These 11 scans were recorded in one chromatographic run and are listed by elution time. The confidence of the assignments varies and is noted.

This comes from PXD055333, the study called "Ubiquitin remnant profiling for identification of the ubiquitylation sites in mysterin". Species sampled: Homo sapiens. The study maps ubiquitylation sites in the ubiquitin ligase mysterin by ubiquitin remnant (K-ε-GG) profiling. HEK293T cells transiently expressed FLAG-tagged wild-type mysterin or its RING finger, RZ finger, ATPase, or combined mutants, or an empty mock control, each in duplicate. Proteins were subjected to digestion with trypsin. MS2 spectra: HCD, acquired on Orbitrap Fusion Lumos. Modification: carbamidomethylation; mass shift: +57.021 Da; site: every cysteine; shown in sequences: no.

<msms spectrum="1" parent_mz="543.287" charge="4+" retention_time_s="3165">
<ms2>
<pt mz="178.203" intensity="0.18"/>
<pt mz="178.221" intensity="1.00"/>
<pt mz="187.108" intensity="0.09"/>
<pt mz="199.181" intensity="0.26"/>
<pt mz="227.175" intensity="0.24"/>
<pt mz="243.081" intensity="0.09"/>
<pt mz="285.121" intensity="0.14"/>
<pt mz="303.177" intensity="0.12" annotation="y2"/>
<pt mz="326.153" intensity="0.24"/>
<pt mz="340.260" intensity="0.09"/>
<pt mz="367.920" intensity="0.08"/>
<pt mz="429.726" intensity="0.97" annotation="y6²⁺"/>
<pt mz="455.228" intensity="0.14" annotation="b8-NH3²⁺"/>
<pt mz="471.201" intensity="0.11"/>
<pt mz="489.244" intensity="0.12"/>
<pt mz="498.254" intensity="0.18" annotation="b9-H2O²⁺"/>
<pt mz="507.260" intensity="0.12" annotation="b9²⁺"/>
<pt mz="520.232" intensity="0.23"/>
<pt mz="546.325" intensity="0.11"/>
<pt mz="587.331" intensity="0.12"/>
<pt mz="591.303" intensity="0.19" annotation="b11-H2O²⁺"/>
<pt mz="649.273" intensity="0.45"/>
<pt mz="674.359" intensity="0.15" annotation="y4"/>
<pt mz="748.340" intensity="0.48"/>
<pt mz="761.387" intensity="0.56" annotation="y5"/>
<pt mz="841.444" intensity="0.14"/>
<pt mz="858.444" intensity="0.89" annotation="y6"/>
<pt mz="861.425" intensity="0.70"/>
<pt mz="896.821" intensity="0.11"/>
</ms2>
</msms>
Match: EFKEHIAASVSIPSEK[GG]QR
Confidence: high

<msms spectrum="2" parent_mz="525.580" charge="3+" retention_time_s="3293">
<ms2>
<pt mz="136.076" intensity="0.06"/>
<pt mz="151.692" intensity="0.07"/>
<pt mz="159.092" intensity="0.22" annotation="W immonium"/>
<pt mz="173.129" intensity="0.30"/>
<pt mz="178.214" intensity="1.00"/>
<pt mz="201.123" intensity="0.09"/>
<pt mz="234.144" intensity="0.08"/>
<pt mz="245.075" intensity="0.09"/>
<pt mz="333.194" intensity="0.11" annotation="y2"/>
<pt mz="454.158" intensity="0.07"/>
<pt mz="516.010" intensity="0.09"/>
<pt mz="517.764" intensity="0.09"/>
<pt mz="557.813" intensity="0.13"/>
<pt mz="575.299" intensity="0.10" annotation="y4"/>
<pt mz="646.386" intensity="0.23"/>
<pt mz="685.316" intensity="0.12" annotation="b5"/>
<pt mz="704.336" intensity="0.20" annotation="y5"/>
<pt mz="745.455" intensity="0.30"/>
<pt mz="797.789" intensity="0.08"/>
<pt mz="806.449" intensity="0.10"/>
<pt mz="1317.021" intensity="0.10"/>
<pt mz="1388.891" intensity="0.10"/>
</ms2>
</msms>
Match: DK[GG]PETWENQWK
Confidence: high

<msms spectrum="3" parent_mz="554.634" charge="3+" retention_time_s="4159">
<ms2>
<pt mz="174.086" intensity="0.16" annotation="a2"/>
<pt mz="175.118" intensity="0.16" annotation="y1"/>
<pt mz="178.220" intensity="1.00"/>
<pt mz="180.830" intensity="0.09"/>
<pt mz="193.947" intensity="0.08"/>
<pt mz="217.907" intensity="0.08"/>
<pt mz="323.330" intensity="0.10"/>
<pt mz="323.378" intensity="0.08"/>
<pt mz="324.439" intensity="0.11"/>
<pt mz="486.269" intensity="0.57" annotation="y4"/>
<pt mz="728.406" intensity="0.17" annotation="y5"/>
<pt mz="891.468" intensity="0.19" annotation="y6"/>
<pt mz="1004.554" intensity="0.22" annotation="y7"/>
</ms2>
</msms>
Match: NSLETLLYK[GG]PVDR
Confidence: high

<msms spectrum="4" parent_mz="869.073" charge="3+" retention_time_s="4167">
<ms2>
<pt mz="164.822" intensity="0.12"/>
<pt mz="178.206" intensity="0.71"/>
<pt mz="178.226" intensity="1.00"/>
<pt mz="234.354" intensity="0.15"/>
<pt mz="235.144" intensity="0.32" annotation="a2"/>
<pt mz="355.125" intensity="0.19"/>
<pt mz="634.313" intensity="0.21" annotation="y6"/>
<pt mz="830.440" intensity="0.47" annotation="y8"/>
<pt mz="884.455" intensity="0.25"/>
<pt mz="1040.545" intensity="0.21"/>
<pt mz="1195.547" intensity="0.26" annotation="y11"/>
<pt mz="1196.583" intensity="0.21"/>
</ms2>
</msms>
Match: VYTVEK[GG]ADNFEYSDPVDGSISR
Confidence: low

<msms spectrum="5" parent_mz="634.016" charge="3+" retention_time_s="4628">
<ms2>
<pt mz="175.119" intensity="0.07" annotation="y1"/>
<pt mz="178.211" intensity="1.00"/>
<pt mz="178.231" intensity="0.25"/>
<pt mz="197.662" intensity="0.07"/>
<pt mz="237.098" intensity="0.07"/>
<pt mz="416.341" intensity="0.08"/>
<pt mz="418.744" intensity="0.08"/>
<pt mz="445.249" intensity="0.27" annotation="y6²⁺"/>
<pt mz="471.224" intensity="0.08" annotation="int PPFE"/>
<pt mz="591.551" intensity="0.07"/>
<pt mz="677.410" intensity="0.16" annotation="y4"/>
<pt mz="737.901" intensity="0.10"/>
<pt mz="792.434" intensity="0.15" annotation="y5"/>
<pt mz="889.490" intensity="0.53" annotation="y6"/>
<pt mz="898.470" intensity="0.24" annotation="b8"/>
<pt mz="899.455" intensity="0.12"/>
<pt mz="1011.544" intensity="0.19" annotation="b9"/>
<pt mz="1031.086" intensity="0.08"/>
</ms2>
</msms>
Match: GIEKPPFELPDFIK[GG]R
Confidence: high

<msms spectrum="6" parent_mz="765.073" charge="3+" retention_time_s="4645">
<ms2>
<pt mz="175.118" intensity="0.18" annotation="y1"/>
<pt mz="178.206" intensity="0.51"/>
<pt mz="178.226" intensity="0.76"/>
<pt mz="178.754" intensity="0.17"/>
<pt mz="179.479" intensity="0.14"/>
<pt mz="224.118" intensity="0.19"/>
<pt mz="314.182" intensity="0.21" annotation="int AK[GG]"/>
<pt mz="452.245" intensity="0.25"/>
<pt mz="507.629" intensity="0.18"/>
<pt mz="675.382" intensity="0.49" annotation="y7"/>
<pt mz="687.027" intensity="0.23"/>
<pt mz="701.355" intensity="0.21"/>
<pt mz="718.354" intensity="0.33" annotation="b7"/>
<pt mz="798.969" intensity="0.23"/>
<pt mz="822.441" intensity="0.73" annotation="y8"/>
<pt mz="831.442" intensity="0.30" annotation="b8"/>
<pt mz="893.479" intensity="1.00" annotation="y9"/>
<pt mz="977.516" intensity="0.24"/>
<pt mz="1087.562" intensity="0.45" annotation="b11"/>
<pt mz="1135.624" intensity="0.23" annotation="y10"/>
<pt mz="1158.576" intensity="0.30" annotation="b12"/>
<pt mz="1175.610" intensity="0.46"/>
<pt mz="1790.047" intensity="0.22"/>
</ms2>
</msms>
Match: [Gln->pyro-Glu]-QVLHGEALAGQAK[GG]AFSAAASLR
Confidence: high

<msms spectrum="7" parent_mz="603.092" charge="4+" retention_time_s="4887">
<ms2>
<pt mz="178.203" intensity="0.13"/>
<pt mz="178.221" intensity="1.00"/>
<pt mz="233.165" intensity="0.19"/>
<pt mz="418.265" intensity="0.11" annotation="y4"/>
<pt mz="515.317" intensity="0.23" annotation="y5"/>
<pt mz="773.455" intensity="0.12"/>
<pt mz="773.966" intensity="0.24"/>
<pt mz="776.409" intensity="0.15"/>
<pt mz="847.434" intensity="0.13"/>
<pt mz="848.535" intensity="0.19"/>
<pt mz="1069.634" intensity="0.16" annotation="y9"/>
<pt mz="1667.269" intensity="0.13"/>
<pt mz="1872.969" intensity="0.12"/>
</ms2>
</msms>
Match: GGVSAVAGGVTAVGSAVVNK[GG]VPLTGK
Confidence: low

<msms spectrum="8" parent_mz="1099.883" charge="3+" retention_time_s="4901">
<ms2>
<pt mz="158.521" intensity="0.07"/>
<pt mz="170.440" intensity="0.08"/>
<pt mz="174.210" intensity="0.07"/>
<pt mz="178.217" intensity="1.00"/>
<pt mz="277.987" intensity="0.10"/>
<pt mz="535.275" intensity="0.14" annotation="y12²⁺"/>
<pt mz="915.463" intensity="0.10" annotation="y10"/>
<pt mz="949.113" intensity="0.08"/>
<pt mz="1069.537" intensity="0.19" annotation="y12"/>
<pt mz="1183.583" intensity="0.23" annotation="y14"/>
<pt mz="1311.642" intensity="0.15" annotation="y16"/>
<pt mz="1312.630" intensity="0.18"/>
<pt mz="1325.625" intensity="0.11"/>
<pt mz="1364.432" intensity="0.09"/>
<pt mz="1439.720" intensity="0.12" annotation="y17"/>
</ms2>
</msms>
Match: K[GG]ELEQVCNPIISGLYQGAGGPGPGGFGAQGPK
Confidence: low

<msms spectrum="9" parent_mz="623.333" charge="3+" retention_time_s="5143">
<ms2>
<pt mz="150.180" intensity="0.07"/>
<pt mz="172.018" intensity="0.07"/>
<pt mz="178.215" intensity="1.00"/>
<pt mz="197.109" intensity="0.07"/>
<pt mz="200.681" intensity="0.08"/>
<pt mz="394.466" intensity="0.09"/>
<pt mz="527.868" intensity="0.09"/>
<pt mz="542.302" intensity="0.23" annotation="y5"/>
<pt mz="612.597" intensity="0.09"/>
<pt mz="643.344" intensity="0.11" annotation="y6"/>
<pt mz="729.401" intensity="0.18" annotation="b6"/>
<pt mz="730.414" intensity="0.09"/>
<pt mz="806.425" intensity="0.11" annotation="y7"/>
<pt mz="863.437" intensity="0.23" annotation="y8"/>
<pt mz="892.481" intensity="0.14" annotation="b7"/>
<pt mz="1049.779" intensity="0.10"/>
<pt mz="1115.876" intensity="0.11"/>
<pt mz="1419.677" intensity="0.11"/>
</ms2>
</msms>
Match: FHAFLLYLGYTPQAAR
Confidence: high

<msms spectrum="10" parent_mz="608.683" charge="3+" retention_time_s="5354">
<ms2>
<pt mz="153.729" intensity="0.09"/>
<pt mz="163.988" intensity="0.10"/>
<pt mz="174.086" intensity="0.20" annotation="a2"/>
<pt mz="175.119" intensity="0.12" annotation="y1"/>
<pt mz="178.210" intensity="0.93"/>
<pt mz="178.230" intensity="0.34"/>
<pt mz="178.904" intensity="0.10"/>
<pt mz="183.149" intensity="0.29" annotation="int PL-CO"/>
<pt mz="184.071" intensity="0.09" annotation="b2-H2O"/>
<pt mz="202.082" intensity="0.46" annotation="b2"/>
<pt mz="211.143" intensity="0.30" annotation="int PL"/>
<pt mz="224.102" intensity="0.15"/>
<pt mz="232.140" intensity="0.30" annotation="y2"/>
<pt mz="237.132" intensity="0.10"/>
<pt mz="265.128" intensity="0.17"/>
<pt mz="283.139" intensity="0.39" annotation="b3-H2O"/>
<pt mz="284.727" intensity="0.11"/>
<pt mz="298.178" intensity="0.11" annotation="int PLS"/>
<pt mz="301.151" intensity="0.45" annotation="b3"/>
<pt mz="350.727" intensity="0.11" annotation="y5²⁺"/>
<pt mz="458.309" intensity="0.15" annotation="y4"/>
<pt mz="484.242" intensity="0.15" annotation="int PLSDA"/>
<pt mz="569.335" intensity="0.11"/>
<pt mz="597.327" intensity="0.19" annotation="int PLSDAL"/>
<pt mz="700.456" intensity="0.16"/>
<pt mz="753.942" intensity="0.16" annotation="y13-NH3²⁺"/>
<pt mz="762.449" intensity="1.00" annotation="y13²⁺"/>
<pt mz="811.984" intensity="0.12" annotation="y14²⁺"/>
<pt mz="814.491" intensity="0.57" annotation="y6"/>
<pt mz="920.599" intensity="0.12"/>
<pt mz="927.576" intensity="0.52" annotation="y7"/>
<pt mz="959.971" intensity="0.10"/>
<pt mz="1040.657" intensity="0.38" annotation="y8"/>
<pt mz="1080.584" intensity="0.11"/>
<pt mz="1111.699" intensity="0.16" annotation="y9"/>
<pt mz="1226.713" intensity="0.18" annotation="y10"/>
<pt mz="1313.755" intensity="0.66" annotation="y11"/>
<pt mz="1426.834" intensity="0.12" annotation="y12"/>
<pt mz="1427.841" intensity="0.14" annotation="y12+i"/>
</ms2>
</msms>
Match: NSVPLSDALLNK[GG]LIGR
Confidence: very high

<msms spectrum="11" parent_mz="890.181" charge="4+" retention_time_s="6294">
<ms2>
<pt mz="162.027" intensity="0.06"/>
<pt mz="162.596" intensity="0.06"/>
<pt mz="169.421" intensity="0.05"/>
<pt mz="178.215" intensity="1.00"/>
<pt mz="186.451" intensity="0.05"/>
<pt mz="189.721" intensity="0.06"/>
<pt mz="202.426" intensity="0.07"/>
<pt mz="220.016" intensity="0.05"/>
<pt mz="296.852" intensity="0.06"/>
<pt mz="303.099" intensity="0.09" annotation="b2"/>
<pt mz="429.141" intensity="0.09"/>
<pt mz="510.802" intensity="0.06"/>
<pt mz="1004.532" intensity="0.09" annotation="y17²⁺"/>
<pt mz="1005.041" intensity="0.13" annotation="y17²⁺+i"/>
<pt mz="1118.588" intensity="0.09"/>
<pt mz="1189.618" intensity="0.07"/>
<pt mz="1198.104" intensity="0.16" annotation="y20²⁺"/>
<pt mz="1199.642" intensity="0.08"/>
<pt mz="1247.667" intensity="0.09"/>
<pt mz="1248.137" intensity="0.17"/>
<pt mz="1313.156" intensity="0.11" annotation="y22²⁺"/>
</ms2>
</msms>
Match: [Acetyl]-MEGCVSNLMVCNLAYSGKLEELK[GG]ESILADK
Confidence: very low
Close rivals: [Acetyl]-MEGCVSNLMVCNLAYSGK[GG]LEELKESILADK - very low